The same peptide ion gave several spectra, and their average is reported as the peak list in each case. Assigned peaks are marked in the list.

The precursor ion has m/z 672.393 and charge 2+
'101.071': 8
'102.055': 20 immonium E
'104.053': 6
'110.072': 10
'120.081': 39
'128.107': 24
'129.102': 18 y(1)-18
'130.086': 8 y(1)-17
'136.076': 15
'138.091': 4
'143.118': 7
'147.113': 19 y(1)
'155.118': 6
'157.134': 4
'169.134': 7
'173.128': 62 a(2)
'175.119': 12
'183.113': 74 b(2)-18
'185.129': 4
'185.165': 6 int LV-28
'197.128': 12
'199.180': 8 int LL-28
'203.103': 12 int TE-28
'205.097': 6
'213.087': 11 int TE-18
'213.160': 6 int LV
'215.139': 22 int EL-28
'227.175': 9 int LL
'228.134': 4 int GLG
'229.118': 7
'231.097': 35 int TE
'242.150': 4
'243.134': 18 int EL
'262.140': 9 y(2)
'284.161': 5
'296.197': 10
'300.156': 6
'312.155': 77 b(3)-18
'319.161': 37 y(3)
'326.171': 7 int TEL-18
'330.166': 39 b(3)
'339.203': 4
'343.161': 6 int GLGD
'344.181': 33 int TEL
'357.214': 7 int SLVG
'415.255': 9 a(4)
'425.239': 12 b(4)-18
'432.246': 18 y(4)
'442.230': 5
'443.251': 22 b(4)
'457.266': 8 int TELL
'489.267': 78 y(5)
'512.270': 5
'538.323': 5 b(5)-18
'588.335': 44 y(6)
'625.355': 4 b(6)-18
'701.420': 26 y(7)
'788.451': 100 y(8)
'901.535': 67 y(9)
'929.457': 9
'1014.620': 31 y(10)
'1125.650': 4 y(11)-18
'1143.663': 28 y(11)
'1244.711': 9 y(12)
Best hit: VTELLSLVGLGDK 99%
PTMs: none; Theoretical neutral mass: 1342.7708 Da; Intensity explained: 82%; Order not fixed by the main ion series: none

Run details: This sample is of Escherichia coli origin. Frag. method: HCD.